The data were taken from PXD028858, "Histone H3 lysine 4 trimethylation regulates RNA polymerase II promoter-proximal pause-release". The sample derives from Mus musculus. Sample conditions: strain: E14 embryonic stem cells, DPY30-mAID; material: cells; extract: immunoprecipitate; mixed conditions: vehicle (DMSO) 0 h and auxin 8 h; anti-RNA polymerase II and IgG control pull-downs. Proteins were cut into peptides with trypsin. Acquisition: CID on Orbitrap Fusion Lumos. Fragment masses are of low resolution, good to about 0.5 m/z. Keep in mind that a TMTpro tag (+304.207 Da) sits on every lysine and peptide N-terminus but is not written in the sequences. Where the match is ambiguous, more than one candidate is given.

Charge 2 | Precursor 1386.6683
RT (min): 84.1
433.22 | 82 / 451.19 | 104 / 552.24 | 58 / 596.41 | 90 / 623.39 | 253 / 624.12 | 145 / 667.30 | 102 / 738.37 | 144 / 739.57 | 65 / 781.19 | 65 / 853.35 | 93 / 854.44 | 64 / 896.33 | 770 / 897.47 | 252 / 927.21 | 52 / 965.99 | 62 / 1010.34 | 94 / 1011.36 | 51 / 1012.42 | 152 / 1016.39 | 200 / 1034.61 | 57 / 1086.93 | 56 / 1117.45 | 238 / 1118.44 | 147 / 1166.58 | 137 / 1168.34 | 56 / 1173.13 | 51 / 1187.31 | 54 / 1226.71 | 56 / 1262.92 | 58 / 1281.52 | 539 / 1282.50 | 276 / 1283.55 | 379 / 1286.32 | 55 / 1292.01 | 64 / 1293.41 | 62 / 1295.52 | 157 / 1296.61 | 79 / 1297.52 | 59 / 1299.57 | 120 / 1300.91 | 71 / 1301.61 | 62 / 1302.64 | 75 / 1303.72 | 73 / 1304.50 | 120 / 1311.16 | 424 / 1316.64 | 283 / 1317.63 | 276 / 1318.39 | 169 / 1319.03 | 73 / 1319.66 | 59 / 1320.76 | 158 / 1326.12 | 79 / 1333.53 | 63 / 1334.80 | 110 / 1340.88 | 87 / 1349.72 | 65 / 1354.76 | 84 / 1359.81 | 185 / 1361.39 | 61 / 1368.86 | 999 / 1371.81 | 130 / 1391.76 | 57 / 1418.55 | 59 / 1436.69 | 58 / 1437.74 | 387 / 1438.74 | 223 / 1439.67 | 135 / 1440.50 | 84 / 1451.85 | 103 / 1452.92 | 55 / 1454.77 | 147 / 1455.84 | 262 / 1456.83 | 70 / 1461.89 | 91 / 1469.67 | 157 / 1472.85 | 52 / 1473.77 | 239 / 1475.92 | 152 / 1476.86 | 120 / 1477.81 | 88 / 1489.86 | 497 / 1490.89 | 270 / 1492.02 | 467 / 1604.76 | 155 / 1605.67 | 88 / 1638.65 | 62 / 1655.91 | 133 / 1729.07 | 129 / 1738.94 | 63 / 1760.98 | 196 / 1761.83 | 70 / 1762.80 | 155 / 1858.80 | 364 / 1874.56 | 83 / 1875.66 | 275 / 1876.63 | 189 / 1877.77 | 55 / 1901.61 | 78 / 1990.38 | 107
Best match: QYANDNGVDGVW(diox)TYDDATK
ID confidence: fair
Precursor neutral mass: 2771.322 Da
Ion assignments:
- 451.19: y1 +K
- 552.24: y2 +T
- 623.39: y3 +A
- 738.37: y4 +D
- 853.35: y5 +D
- 1016.39: y6 +Y
- 1117.45: y7 +T
- 1492.02: y10 +GVW(diox)
- 1762.80: y13 +GVD
- 433.22: b1 +Q
- 596.41: b2 +Y
- 667.30: b3 +A
- 781.19: b4 +N
- 896.33: b5 +D
- 1010.34: b6 +N
- 1166.58: b8 +GV
- 1281.52: b9 +D
- 1437.74: b11 +GV
- 1655.91: b12 +W(diox)
- 1638.65: b12-NH3
- 854.44: y5 iso1
- 897.47: b5 iso1
- 1011.36: b6 iso1
- 1118.44: y7 iso1
- 1282.50: b9 iso1
- 1438.74: b11 iso1